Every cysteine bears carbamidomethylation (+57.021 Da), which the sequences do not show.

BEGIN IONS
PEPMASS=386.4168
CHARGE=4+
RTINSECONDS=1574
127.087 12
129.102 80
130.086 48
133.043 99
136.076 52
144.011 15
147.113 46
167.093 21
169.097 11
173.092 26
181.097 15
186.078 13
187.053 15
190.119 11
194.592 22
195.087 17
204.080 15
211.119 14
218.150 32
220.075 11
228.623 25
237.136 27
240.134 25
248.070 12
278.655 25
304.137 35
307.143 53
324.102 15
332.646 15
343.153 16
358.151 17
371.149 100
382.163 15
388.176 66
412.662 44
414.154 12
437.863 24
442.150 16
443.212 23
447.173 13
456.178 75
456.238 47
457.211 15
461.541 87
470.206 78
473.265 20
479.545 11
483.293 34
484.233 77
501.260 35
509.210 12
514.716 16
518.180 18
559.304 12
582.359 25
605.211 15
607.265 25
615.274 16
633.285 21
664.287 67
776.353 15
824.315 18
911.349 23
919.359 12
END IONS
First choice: CARIMSCGHYCK
Assignment confidence: 99%
Molecular formula: C61H99N21O18S4 | Theoretical neutral mass: 1541.6360 Da | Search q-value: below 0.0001 | Source protein: NFX1-type zinc finger-containing protein 1-like (LOC113498514, A0A7E5W1E6) | Residues: 1417-1428 | Taxon: Trichoplusia ni | Neutral mass: 1541.638 Da
Ion assignments:
129.102 → y1-H2O
130.086 → y1-NH3
133.043 → a1
136.076 → Y immonium
147.113 → y1
167.093 → int(GH-CO)
186.078 → b3-NH3^2
194.592 → b3^2
195.087 → int(GH)
204.080 → a2
220.075 → int(SC-CO)
248.070 → int(SC)
304.137 → y4^2
307.143 → y2
324.102 → int(YC)
332.646 → y5^2
358.151 → int(GHY)
371.149 → b3-NH3
382.163 → precursor-NH3^4
388.176 → b3
412.662 → y6^2
437.863 → y10^3
442.150 → int(SCGH)
447.173 → y7-H2O^2
456.178 → y7^2
461.541 → y11^3
470.206 → y3
473.265 → a4
484.233 → b4-NH3
501.260 → b4
518.180 → int(CGHY)
607.265 → y4
615.274 → b5-NH3
664.287 → y5
824.315 → y6
911.349 → y7
919.359 → b8-NH3

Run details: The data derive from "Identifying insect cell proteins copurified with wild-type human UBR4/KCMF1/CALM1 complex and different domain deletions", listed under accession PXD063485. Organism(s): Trichoplusia ni. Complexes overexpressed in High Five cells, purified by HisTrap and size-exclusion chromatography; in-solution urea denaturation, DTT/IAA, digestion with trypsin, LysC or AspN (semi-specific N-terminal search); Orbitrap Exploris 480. Conditions of this sample: strain: High Five cells; material: purified recombinant human UBR4/KCMF1/CALM1 complex with copurified insect proteins; extract: HisTrap affinity and size-exclusion purification. The protease used was trypsin. Spectra from Orbitrap Exploris 480, fragmentation method HCD.